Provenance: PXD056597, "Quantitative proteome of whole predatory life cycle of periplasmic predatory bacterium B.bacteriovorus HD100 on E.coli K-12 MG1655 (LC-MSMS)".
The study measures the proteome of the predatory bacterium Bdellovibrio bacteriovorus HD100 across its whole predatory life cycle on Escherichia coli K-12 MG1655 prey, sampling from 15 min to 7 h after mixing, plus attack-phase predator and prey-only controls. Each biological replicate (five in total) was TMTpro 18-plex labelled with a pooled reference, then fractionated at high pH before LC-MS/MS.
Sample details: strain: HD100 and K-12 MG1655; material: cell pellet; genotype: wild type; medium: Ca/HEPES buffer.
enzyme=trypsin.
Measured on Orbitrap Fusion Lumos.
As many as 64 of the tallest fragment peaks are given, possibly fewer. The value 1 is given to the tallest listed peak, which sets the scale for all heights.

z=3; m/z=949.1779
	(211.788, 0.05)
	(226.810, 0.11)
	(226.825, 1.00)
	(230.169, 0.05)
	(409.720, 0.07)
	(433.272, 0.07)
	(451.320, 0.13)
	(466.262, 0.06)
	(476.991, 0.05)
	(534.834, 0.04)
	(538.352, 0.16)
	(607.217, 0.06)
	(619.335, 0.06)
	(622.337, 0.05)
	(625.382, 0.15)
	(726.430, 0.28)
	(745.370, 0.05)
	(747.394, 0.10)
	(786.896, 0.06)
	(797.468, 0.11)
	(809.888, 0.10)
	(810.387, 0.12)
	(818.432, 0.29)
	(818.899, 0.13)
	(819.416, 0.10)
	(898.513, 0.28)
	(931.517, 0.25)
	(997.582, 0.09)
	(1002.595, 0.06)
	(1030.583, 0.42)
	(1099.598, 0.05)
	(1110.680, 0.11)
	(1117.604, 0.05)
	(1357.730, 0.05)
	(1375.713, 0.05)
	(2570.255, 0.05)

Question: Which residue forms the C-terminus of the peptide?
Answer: Lysine (K).

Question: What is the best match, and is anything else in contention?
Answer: [TMTpro]-QADGAALVSSGNNM[Oxidation]VLVTATSSK[TMTpro] - 99%

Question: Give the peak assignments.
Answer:
433.272	b1
451.320	y1
538.352	y2
619.335	b3
625.382	y3
726.430	y4
747.394	b5
797.468	y5
818.432	b6
898.513	y6
931.517	b7
997.582	y7
1002.595	a8
1030.583	b8
1099.598	b9-H2O
1375.713	b12